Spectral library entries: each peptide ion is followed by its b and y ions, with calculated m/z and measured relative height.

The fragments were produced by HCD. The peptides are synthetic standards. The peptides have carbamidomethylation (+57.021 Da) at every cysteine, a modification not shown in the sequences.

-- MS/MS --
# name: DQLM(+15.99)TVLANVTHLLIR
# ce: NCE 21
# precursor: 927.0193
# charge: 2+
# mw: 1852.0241
mass|INTENSITY %|Annotation
175.119|33|y1
244.093|12|b2
288.203|15|y2
401.287|23|y3
514.371|12|y4
651.430|21|y5
704.328|19|b6
748.935|22|y13 2+
752.478|27|y6
805.477|33|y14 2+
817.412|15|b7
869.506|33|y15 2+
965.589|38|y8
1036.626|61|y9
1101.561|14|b10
1149.710|100|y10
1248.779|23|y11
1349.826|30|y12

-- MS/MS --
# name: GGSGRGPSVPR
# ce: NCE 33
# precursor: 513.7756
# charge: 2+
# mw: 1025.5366
mass|INTENSITY %|Annotation
175.119|62|y1
272.172|43|y2
415.205|38|b5
485.265|18|y10 2+
555.325|40|y5
612.346|100|y6
656.311|19|b8
755.379|95|b9
852.432|26|b10

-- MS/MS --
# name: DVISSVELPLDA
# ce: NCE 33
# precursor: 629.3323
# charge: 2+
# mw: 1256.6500
mass|INTENSITY %|Annotation
205.082|43|y2
215.103|42|b2
318.166|6|y3
328.187|22|b3
415.219|100|y4
502.251|3|b5
528.303|15|y5
601.319|6|b6
657.345|1|y6
730.362|18|b7
843.446|6|y8
940.499|2|b9

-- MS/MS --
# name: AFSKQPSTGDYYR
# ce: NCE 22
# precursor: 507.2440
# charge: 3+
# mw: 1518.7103
mass|INTENSITY %|Annotation
175.119|1|y1
219.113|18|b2
251.126|1|y3 2+
306.145|1|b3
308.640|1|y4 2+
330.179|1|b6 2+
337.151|2|y5 2+
338.182|2|y2
373.695|4|b7 2+
387.674|4|y6 2+
424.219|1|b8 2+
431.190|1|y7 2+
434.240|1|b4
452.730|1|b9 2+
479.717|5|y8 2+
501.246|23|y3
543.746|2|y9 2+
562.298|6|b5
607.794|5|y10 2+
616.273|5|y4
651.310|100|y11 2+
659.351|1|b6
673.294|19|y5
673.307|19|b12 2+
724.844|9|y12 2+
746.383|2|b7
774.342|17|y6
847.431|1|b8
861.374|2|y7
958.427|9|y8
1086.485|2|y9

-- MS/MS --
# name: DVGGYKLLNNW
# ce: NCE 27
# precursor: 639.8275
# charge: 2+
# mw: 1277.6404
mass|INTENSITY %|Annotation
205.097|65|y1
215.103|100|b2
272.124|17|b3
319.140|40|y2
329.146|18|b4
423.740|1|b8 2+
433.183|15|y3
480.761|2|b9 2+
492.209|15|b5
532.780|2|y9 2+
537.783|7|b10 2+
546.267|3|y4
582.314|1|y10 2+
620.304|7|b6
659.351|5|y5
733.388|21|b7
787.446|18|y6
846.472|33|b8
950.509|10|y7
960.515|30|b9
1007.531|11|y8
1064.552|91|y9
1074.558|28|b10

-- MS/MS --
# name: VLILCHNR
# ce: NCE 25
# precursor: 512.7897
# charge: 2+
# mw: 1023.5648
mass|INTENSITY %|Annotation
175.119|4|y1
213.160|67|b2
289.162|9|y2
293.629|3|y4 2+
326.244|29|b3
350.171|18|y5 2+
406.713|100|y6 2+
426.221|20|y3
439.328|3|b4
463.255|43|y7 2+
586.251|54|y4
699.336|92|y5
812.420|88|y6
925.504|7|y7

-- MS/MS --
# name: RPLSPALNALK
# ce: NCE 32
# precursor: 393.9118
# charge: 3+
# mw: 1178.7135
mass|INTENSITY %|Annotation
147.113|24|y1
227.642|1|b4 2+
254.161|24|b2
260.197|19|y2
276.169|3|b5 2+
279.684|1|y5 2+
311.687|1|b6 2+
331.234|14|y3
363.729|22|y7 2+
367.245|56|b3
407.245|1|y8 2+
445.277|26|y4
454.277|100|b4
551.330|2|b5
558.361|38|y5
622.367|34|b6
629.398|31|y6
726.451|17|y7
735.451|3|b7

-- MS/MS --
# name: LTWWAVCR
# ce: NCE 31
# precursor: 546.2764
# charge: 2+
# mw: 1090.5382
mass|INTENSITY %|Annotation
175.119|6|y1
215.139|17|b2
335.150|9|y2
346.171|3|y5 2+
401.218|3|b3
434.218|22|y3
439.211|15|y6 2+
489.734|1|y7 2+
505.255|81|y4
587.298|1|b4
658.335|1|b5
691.334|100|y5
877.414|61|y6
978.461|17|y7

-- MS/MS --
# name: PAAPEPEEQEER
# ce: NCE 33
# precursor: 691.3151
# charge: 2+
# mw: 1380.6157
mass|INTENSITY %|Annotation
169.097|100|b2
175.119|7|y1
240.134|80|b3
304.162|10|y2
337.187|4|b4
433.204|3|y3
458.704|40|y7 2+
466.230|9|b5
523.225|1|y8 2+
561.263|8|y4
571.752|29|y9 2+
607.270|19|y10 2+
642.789|1|y11 2+
690.305|9|y5
692.325|1|b7
819.348|5|y6
821.368|1|b8
916.401|91|y7
1045.443|12|y8
1142.496|95|y9
1213.533|18|y10
1284.570|10|y11

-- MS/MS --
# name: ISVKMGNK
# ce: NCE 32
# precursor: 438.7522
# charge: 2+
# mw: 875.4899
mass|INTENSITY %|Annotation
147.113|17|y1
201.123|28|b2
261.156|5|y2
289.160|6|y5 2+
318.177|16|y3
338.694|11|y6 2+
382.210|44|y7 2+
428.287|1|b4
449.218|48|y4
577.313|50|y5
616.349|2|b6
676.381|41|y6
730.392|3|b7
763.413|100|y7